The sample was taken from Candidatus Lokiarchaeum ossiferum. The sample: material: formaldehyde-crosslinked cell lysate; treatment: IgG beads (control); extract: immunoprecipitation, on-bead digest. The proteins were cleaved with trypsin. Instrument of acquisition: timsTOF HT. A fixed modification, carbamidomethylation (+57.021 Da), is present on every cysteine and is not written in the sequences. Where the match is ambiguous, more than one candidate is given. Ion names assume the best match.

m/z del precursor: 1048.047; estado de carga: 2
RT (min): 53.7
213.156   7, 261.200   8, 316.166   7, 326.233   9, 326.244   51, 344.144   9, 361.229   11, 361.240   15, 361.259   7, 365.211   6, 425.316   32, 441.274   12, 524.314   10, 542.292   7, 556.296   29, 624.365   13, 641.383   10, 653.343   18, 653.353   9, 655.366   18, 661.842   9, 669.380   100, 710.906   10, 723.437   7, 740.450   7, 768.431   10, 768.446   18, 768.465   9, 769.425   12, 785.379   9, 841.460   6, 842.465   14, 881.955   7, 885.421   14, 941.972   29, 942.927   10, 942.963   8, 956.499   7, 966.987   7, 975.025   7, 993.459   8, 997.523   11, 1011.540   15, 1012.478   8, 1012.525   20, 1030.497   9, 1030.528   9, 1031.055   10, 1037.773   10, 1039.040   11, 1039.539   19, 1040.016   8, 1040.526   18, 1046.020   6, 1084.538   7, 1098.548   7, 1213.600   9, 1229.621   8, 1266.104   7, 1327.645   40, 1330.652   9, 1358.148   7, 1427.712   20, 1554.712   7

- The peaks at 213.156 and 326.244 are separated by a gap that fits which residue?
  The match is leucine or isoleucine (L/I): gap 113.088, residue mass 113.084.

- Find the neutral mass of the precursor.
  Neutral mass: 2094.079 Da; formula: (m/z − 1.00728) × 2.

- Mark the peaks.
  b_2 213.156
b_3 326.244
VDE internal 344.144
y_3 361.240
b_4 425.316
LLVD internal 441.274
y_4 524.314
a_6 641.383
y_5 653.353
b_6 669.380
b_7 768.446
y_16^2+ 885.421
y_17^2+ 941.972
b_9 997.523
y_9 1011.540
precursor-H2O^2+ 1039.040
precursor-NH3^2+ 1039.539
b_10 1084.538
y_10 1098.548
y_11 1213.600
y_12 1327.645

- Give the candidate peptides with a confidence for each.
  VLLVDEVNDSGSTLEYTLK (99%)